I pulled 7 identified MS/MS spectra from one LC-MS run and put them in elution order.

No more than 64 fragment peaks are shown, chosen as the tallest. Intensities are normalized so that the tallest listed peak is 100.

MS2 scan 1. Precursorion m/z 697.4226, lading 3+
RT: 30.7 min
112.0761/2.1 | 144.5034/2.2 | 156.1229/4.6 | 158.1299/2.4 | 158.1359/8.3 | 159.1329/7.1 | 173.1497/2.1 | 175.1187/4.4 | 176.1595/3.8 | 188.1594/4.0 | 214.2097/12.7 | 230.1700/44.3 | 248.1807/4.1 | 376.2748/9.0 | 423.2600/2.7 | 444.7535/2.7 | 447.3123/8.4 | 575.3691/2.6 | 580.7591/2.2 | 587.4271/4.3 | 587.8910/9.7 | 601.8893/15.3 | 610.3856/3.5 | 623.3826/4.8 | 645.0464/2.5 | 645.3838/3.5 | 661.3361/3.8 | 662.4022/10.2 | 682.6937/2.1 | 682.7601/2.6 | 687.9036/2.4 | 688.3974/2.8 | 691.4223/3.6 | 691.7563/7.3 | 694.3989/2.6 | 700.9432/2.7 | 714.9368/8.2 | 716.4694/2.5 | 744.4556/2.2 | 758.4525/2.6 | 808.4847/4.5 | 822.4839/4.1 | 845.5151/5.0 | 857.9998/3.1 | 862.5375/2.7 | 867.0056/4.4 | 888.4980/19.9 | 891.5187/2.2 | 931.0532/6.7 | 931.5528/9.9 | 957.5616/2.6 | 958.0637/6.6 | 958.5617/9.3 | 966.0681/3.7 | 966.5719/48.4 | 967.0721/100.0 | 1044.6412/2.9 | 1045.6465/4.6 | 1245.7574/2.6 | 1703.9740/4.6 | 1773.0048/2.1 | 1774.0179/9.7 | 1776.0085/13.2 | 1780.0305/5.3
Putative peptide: [+229.1629]-K[+229.1629]EEK[+229.1629]PESQAK[+229.1629] [0.99]
Calculated mass: 2089.2554 Da | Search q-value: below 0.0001 | Observed mass: 2089.246 Da
Ions assigned:
* 230.1700 = intact tag
* 888.4980 = y6
* 601.8893 = b4^2+
* 662.4022 = y4
* 376.2748 = y1
* 447.3123 = y2
* 714.9368 = b6^2+
* 691.7563 = parent-NH3^3+
* 845.5151 = b3
* 623.3826 = y7^2+
* 1045.6465 = parent^2+
* 587.4271 = b1
* 822.4839 = b8^2+
* 691.4223 = parent-H2O^3+
* 857.9998 = b9^2+
* 688.3974 = y8^2+ M+1
* 423.2600 = b3^2+
* 444.7535 = y6^2+
* 575.3691 = y3
* 758.4525 = b7^2+
* 1245.7574 = y7
* 716.4694 = b2
* 687.9036 = y8^2+

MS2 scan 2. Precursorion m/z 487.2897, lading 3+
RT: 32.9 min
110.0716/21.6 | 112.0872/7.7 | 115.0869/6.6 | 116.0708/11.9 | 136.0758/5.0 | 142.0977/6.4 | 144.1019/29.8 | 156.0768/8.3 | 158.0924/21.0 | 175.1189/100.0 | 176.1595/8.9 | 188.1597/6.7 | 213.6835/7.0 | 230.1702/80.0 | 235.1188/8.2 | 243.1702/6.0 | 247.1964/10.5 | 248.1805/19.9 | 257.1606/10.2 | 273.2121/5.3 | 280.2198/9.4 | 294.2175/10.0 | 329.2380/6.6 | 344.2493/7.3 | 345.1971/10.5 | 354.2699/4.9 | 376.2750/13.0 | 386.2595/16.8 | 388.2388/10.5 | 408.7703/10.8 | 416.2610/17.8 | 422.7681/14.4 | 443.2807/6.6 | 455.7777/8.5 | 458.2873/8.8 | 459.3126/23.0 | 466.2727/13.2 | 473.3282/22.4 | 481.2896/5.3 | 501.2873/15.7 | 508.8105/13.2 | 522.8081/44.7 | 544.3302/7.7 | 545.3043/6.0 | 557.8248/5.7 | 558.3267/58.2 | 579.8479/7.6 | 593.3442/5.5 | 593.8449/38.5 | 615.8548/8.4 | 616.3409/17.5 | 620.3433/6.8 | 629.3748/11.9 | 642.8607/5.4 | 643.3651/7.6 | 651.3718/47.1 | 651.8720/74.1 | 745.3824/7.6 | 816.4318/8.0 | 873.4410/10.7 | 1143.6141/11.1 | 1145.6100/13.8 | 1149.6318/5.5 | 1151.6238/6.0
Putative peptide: [+229.1629]-K[+229.1629]QEAEAAVR [0.99]
Calculated mass: 1458.8560 Da | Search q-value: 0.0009 | Observed mass: 1458.847 Da
Ions assigned:
* 175.1189 = y1
* 230.1702 = intact tag
* 558.3267 = b6^2+
* 522.8081 = b5^2+
* 593.8449 = b7^2+
* 158.0924 = y1-NH3
* 416.2610 = y4
* 616.3409 = y6
* 422.7681 = b3^2+
* 873.4410 = y8
* 257.1606 = y2-NH3
* 294.2175 = b1^2+
* 458.2873 = b4^2+
* 112.0872 = immonium R-NH3
* 745.3824 = y7
* 545.3043 = y5
* 481.2896 = parent-H2O^3+

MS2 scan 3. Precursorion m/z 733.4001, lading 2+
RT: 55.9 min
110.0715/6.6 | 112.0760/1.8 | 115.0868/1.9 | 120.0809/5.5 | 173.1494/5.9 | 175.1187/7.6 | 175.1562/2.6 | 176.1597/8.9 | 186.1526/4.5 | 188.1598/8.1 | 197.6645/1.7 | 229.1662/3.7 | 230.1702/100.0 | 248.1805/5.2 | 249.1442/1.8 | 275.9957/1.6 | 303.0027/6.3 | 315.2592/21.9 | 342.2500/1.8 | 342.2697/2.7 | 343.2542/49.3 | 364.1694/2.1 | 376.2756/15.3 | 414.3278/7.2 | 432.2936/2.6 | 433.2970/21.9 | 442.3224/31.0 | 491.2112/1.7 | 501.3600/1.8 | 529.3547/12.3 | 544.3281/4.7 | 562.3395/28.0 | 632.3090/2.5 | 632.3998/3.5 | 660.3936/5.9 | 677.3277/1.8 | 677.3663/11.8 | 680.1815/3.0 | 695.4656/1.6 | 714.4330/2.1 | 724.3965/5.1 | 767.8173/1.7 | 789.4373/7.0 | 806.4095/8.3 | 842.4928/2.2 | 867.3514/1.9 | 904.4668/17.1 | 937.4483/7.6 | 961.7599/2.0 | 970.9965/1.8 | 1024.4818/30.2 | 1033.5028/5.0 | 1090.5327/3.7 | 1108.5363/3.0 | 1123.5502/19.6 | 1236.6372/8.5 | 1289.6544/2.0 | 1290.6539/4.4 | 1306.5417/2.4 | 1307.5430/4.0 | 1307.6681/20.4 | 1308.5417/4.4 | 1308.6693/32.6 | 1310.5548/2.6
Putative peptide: [+229.1629]-LVSMEDEGK[+229.1629] [0.99]
Calculated mass: 1464.7900 Da | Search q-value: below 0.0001 | Observed mass: 1464.786 Da
Ions assigned:
* 230.1702 = intact tag
* 343.2542 = b1
* 442.3224 = b2
* 1024.4818 = y7
* 562.3395 = y3
* 433.2970 = y2
* 315.2592 = a1
* 1123.5502 = y8
* 904.4668 = b6
* 376.2756 = y1
* 529.3547 = b3
* 677.3663 = y4
* 806.4095 = y5
* 937.4483 = y6
* 414.3278 = a2
* 789.4373 = b5
* 660.3936 = b4
* 724.3965 = parent-H2O^2+
* 1033.5028 = b7
* 544.3281 = y3-H2O
* 1090.5327 = b8
* 632.3998 = a4
* 501.3600 = a3

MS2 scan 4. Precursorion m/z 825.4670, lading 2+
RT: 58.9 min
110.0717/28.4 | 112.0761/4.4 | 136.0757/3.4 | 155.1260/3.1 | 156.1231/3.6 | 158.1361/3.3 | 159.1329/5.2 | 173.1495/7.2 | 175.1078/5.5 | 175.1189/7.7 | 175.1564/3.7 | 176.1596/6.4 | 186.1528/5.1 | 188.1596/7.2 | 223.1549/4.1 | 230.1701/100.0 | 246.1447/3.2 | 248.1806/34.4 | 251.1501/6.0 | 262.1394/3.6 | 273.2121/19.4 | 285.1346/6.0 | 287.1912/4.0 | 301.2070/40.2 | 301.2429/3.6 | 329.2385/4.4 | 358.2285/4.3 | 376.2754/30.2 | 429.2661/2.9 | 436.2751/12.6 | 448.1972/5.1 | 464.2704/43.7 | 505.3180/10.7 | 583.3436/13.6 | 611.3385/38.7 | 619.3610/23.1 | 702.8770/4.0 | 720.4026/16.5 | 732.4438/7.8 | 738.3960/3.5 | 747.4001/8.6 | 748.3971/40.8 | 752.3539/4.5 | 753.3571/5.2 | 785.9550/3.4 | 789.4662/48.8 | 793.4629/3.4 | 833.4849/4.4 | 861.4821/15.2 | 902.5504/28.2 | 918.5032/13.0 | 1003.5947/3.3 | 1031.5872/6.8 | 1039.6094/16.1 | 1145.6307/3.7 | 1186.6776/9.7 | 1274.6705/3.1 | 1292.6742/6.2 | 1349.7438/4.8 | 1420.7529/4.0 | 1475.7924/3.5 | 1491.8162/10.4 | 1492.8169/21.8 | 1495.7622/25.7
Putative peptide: [+229.1629]-AYFHLGINEK[+229.1629] [0.99]
Calculated mass: 1648.9343 Da | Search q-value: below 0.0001 | Observed mass: 1648.919 Da
Ions assigned:
* 230.1701 = intact tag
* 789.4662 = y5
* 464.2704 = b2
* 748.3971 = b4
* 301.2070 = b1
* 611.3385 = b3
* 376.2754 = y1
* 110.0717 = immonium H
* 902.5504 = y6
* 619.3610 = y3
* 273.2121 = a1
* 720.4026 = a4
* 1039.6094 = y7
* 861.4821 = b5
* 583.3436 = a3
* 918.5032 = b6
* 436.2751 = a2
* 505.3180 = y2
* 1186.6776 = y8
* 732.4438 = y4
* 1031.5872 = b7
* 251.1501 = HL internal
* 285.1346 = FH internal
* 448.1972 = YFH internal
* 1349.7438 = y9
* 833.4849 = a5
* 223.1549 = HL-CO internal
* 1145.6307 = b8
* 136.0757 = immonium Y
* 1003.5947 = a7
* 1274.6705 = b9

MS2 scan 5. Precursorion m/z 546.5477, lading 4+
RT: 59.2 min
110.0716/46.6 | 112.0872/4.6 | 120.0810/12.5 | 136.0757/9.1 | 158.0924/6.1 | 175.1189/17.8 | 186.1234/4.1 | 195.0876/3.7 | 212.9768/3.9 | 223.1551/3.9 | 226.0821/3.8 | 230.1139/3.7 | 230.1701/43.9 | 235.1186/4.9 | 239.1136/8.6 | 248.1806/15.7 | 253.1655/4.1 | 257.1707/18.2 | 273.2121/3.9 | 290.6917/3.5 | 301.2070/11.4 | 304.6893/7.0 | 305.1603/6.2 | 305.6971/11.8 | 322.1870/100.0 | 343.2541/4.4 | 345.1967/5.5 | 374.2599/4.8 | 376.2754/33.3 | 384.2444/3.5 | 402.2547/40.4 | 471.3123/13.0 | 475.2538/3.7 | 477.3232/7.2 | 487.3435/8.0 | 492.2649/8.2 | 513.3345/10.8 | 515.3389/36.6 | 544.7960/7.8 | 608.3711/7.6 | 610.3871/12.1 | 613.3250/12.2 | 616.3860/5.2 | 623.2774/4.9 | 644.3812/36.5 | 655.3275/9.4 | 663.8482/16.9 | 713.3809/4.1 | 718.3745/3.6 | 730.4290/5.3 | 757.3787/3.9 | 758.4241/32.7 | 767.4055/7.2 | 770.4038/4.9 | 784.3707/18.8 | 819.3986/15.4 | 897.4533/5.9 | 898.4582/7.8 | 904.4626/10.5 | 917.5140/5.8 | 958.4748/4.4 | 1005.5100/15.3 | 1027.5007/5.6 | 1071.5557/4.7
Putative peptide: [+229.1629]-ATLENVTHLRPVGEDFR [0.99]
Calculated mass: 2182.1698 Da | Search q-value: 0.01 | Observed mass: 2182.162 Da
Ions assigned:
* 322.1870 = y2
* 110.0716 = immonium H
* 230.1701 = intact tag
* 402.2547 = b2
* 515.3389 = b3
* 644.3812 = b4
* 758.4241 = b5
* 175.1189 = y1
* 663.8482 = y11^2+
* 819.3986 = y7
* 120.0810 = immonium F
* 613.3250 = y10^2+
* 301.2070 = b1
* 239.1136 = TH internal
* 487.3435 = a3
* 544.7960 = y9^2+
* 305.1603 = y2-NH3
* 158.0924 = y1-NH3
* 730.4290 = a5
* 616.3860 = a4
* 770.4038 = y13^2+
* 623.2774 = y5
* 374.2599 = a2
* 1071.5557 = y9-NH3
* 112.0872 = immonium R-NH3
* 958.4748 = y8-NH3
* 713.3809 = y12^2+
* 273.2121 = a1
* 384.2444 = b2-H2O
Probable co-eluting peptide: [+229.1629]-DFYELEPHK[+229.1629] (3+, m/z 545.96): y1 376.2754, b2 492.2649, y2 513.3345, y3 610.3871, b3 655.3275, b4 784.3707, b5 897.4533

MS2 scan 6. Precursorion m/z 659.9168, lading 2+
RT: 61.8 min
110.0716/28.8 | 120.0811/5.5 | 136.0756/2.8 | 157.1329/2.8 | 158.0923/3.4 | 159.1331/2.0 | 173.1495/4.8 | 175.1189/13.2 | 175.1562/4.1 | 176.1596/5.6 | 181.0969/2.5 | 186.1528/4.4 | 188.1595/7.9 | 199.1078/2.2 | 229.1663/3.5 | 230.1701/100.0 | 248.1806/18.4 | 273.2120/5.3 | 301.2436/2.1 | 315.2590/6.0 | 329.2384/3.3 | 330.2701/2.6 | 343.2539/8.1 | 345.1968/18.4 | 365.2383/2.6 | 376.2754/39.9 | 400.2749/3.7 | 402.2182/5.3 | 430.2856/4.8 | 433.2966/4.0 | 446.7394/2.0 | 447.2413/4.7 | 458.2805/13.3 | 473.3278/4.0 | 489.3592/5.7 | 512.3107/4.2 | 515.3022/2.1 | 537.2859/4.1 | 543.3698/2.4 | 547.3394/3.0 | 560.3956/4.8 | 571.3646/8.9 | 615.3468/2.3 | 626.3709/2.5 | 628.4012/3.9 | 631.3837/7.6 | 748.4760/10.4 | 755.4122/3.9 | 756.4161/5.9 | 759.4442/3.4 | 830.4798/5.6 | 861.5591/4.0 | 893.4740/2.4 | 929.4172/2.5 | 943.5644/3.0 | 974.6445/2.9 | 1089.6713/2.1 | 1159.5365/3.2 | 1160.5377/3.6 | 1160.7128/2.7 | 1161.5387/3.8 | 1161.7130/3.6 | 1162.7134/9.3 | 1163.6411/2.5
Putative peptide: [+229.1629]-DLISTAIK[+229.1629] [0.99]
Calculated mass: 1317.8273 Da | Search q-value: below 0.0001 | Observed mass: 1317.819 Da
Ions assigned:
* 230.1701 = intact tag
* 376.2754 = y1
* 345.1968 = b1
* 458.2805 = b2
* 748.4760 = y5
* 571.3646 = b3
* 489.3592 = y2
* 830.4798 = b6
* 560.3956 = y3
* 430.2856 = a2
* 861.5591 = y6
* 759.4442 = b5
* 943.5644 = b7
* 974.6445 = y7
* 543.3698 = a3

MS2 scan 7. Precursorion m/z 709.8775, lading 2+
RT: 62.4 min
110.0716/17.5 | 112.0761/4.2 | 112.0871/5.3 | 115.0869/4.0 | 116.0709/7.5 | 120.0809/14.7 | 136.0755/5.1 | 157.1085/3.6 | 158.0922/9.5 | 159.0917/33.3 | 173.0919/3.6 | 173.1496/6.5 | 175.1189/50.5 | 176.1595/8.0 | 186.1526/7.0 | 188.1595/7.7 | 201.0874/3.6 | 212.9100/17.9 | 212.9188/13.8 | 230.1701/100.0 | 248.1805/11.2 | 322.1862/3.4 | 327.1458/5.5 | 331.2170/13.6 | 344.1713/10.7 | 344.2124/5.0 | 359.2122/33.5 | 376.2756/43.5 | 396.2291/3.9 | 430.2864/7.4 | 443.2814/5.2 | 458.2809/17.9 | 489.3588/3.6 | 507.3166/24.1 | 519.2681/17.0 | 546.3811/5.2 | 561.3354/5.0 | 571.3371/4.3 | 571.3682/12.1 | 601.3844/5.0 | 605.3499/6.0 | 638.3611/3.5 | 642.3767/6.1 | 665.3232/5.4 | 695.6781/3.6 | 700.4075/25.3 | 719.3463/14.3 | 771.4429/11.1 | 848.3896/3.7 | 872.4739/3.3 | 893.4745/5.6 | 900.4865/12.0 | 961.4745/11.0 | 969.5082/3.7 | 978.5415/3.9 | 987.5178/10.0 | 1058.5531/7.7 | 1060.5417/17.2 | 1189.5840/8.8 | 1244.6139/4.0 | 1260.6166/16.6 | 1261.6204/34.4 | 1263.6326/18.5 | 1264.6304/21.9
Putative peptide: [+229.1629]-EVLEAESAWR [0.99]
Calculated mass: 1417.7404 Da | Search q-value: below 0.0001 | Observed mass: 1417.740 Da
Ions assigned:
* 230.1701 = intact tag
* 175.1189 = y1
* 359.2122 = b1
* 159.0917 = immonium W
* 700.4075 = b4
* 458.2809 = b2
* 1060.5417 = y9
* 519.2681 = y4
* 719.3463 = y6
* 331.2170 = a1
* 571.3682 = b3
* 900.4865 = b6
* 771.4429 = b5
* 961.4745 = y8
* 344.1713 = y2-NH3
* 987.5178 = b7
* 158.0922 = y1-NH3
* 1058.5531 = b8
* 430.2864 = a2
* 112.0871 = immonium R-NH3
* 969.5082 = b7-H2O
* 848.3896 = y7
* 157.1085 = y1-H2O

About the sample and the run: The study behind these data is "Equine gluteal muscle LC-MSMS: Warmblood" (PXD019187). Organism: Equus caballus. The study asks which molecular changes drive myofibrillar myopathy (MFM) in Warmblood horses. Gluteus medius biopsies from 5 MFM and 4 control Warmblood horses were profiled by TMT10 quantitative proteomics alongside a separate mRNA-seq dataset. Digested with trypsin. The mass spectrometer used for acquisition was Q Exactive HF.